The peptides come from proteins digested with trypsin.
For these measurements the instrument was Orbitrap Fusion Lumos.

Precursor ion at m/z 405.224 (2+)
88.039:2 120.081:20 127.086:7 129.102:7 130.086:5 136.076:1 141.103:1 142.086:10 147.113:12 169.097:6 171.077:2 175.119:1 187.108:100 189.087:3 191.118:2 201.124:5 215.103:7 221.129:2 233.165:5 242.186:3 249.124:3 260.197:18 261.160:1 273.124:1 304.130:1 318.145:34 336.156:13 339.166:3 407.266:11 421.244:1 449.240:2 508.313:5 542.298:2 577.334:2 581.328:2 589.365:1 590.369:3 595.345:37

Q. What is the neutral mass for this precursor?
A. Neutral mass: 808.433 Da; formula: (m/z − 1.00728) × 2.

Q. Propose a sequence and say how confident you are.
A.
1) DVSTFLK [almost certain]

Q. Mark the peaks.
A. a1 88.039 | imm F 120.081 | y1-H2O 129.102 | y1-NH3 130.086 | y1 147.113 | internal ST-H2O 171.077 | a2 187.108 | internal ST 189.087 | b2 215.103 | internal TF-CO 221.129 | internal FL-CO 233.165 | y2-H2O 242.186 | internal TF 249.124 | y2 260.197 | internal FL 261.160 | internal STF-H2O 318.145 | internal STF 336.156 | y3 407.266 | internal STFL 449.240 | y4 508.313 | y5-H2O 577.334 | y5 595.345

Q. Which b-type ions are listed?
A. b2.

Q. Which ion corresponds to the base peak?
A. Peak m/z 187.108 -> a2: the first 2 residues (DV), charge 1+, minus CO.

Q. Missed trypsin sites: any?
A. None present.